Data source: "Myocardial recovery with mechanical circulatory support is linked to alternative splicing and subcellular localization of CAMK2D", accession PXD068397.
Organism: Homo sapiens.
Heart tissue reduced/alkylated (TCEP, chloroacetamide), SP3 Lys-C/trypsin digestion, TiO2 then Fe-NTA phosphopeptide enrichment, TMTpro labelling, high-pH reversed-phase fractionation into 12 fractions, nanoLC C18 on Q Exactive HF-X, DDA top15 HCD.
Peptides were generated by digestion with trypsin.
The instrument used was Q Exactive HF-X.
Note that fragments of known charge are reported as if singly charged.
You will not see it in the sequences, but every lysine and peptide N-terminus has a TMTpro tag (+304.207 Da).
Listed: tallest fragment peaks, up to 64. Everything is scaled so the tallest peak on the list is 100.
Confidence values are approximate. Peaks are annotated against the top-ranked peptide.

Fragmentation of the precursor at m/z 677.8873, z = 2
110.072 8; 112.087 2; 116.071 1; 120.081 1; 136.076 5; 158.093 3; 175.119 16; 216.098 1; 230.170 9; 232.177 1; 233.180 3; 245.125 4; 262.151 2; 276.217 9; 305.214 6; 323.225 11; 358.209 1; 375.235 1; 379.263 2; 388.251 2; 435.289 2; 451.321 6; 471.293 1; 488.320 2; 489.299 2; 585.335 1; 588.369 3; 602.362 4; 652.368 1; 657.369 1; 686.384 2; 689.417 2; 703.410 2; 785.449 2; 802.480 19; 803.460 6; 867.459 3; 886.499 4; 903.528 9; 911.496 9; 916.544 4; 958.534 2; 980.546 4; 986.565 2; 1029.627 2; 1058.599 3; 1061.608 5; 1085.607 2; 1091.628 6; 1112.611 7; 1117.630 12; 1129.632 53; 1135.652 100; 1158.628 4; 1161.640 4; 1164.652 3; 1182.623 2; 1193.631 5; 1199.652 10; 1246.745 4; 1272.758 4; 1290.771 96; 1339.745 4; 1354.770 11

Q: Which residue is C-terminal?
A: Arginine (R).

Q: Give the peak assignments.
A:
mz,ion
175.119,y_1
262.151,y_2
375.235,y_3
488.320,y_4
602.362,y_5
703.410,y_6
802.480,y_7
903.528,y_8
652.368,b_3
867.459,b_5
980.546,b_6
158.093,y_1-NH3
245.125,y_2-NH3
358.209,y_3-NH3
471.293,y_4-NH3
585.335,y_5-NH3
686.384,y_6-NH3
785.449,y_7-NH3
886.499,y_8-NH3
489.299,b_2-CH4SO
588.369,b_3-CH4SO
689.417,b_4-CH4SO
803.460,b_5-CH4SO
916.544,b_6-CH4SO
1029.627,b_7-CH4SO
1354.770,parent
112.087,immonium R-NH3
305.214,tag ion

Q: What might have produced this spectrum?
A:
1. M(+15.99)TVTNLLSR | confident, 99%

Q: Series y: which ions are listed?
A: y1, y2, y3, y4, y5, y6, y7 and y8.

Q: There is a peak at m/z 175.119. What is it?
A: m/z 175.119 = y_1; the last residue (R), charge 1+.

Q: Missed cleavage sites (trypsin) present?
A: No, none.

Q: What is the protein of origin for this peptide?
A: Leiomodin-1 (LMOD1, P29536), residues 461 to 469.